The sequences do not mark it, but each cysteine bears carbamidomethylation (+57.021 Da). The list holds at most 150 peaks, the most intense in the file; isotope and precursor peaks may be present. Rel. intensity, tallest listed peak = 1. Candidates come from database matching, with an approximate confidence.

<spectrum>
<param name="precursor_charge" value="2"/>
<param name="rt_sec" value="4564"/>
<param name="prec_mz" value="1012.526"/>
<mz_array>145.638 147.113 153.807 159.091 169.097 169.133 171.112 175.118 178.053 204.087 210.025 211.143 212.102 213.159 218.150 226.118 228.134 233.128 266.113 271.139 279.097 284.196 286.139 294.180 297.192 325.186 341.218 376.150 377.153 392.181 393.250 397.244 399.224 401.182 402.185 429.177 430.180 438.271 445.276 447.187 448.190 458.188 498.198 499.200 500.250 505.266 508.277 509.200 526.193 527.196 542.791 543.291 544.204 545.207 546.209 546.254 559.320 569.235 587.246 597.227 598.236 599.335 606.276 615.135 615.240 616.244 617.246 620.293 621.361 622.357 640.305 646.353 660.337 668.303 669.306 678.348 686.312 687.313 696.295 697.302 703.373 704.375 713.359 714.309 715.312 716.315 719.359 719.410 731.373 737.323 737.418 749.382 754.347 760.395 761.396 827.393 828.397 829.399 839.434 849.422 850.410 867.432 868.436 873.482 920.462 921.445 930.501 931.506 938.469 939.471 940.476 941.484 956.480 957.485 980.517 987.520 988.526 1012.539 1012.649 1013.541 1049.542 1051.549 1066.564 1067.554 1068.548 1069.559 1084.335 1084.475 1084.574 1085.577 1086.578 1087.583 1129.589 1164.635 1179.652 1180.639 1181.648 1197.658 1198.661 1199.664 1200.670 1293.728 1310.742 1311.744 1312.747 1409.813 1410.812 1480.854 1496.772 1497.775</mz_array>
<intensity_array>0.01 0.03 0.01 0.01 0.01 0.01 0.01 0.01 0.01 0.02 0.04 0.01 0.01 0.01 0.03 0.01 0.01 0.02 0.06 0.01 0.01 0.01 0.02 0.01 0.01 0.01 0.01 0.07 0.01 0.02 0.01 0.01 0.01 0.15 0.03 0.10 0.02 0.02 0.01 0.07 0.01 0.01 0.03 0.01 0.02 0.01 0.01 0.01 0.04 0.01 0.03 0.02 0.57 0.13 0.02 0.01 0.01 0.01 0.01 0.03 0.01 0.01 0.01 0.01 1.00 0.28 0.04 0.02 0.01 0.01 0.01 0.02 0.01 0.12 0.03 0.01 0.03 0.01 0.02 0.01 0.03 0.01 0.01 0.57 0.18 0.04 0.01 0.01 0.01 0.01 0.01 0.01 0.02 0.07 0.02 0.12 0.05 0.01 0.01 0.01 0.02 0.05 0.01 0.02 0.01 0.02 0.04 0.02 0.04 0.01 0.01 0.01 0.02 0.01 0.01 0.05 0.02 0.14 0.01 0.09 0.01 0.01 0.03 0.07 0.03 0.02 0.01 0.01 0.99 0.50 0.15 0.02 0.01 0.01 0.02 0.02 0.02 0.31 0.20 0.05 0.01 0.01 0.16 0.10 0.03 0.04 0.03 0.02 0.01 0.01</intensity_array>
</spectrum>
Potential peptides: {"(-17.03)-QGPYDAVILPGGLGGSNNLAK": "high, 99%"}
PTMs: cyclisation to pyroglutamate on the N-terminus
Molecular formula: C90H142N24O29
Share of listed intensity explained: 85%
Cleavages seen: 17 of 20
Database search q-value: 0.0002
Neutral mass: 2023.037 Da
Order not fixed by the main ion series: Q1-P3, N18-L19
Peak labels: y1 = 147.113 | AV internal = 171.112 | LP internal = 211.143 | PGG internal = 212.102 | VI internal = 213.159 | y2 = 218.150 | NL internal = 228.134 | b3 = 266.113 | YD internal = 279.097 | AVI internal = 284.196 | DAV internal = 286.139 | LPGG internal = 325.186 | PYD internal = 376.150 | PYD internal M+1 = 377.153 | DAVI internal = 399.224 | a4 = 401.182 | a4 M+1 = 402.185 | b4 = 429.177 | b4 M+1 = 430.180 | y4 = 445.276 | PYDA internal = 447.187 | PYDA internal M+1 = 448.190 | b5-H2O = 526.193 | b5-H2O M+1 = 527.196 | y12^2+ = 542.791 | y12^2+ M+1 = 543.291 | b5 = 544.204 | b5 M+1 = 545.207 | b5 M+2 = 546.209 | PYDAV internal = 546.254 | y5 = 559.320 | a6 = 587.246 | b6-H2O = 597.227 | b6-H2O M+1 = 598.236 | y13^2+ = 599.335 | b6 = 615.240 | b6 M+1 = 616.244 | b6 M+2 = 617.246 | y6 = 646.353 | a7 = 686.312 | a7 M+1 = 687.313 | b7-H2O = 696.295 | b7-H2O M+1 = 697.302 | y7 = 703.373 | y7 M+1 = 704.375 | b7 = 714.309 | b7 M+1 = 715.312 | b7 M+2 = 716.315 | y8 = 760.395 | y8 M+1 = 761.396 | b8 = 827.393 | b8 M+1 = 828.397 | b8 M+2 = 829.399 | y9 = 873.482 | y10 = 930.501 | y10 M+1 = 931.506 | y11 = 987.520 | y11 M+1 = 988.526 | y12-H2O = 1066.564 | y12-NH3 = 1067.554 | y12-NH3 M+1 = 1068.548 | y12-NH3 M+2 = 1069.559 | y12 = 1084.574 | y12 M+1 = 1085.577 | y12 M+2 = 1086.578 | y12 M+3 = 1087.583 | y13-H2O = 1179.652 | y13-NH3 = 1180.639 | y13-NH3 M+1 = 1181.648 | y13 = 1197.658 | y13 M+1 = 1198.661 | y13 M+2 = 1199.664 | y13 M+3 = 1200.670 | y14 = 1310.742 | y14 M+1 = 1311.744 | y14 M+2 = 1312.747 | y15 = 1409.813 | y15 M+1 = 1410.812 | y16 = 1480.854

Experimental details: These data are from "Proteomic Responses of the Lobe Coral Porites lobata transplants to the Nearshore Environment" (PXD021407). The sample derives from Porites lobata. Conditions of this sample: material: coral fragment; extract: host S9 post-mitochondrial protein fraction, tryptic digest. The peptides come from proteins digested with trypsin. Fragmentation by HCD; spectra measured on Q Exactive.